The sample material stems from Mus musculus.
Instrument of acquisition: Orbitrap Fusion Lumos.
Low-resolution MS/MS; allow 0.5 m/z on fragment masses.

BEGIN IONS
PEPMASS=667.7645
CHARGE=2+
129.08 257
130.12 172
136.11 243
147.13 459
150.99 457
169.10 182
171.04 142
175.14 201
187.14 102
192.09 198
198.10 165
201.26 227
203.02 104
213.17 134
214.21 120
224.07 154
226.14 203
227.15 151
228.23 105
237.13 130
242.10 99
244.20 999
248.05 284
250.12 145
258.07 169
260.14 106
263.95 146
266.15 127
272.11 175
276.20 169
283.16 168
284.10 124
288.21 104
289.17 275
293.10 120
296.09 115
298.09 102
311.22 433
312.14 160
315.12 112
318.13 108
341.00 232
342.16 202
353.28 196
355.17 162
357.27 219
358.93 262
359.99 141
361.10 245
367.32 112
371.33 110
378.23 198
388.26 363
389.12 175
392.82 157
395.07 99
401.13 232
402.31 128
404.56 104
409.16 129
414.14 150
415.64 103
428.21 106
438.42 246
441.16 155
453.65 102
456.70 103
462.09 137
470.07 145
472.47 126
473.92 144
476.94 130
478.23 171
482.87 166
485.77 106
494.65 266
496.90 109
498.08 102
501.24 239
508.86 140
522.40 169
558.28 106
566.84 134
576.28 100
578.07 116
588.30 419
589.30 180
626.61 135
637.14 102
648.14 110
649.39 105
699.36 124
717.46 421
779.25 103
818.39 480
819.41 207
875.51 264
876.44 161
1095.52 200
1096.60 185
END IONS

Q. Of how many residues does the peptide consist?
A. A total of 10 residues.

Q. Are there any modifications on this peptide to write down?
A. Yes - phosphorylation on T1 and carbamidomethylation on C4.

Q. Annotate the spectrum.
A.
  244.20 y2
  147.13 y1
  311.22 b2-H2O
  875.51 y7
  129.08 y1-H2O
  226.14 y2-H2O
  876.44 y7 isotope

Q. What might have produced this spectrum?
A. T[Phospho]FMC[Carbamidomethyl]QLDDPK
Confidence: firm

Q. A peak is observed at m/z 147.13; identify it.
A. At m/z 147.13 the ion is y1, which denotes the last residue (K), charge 1+.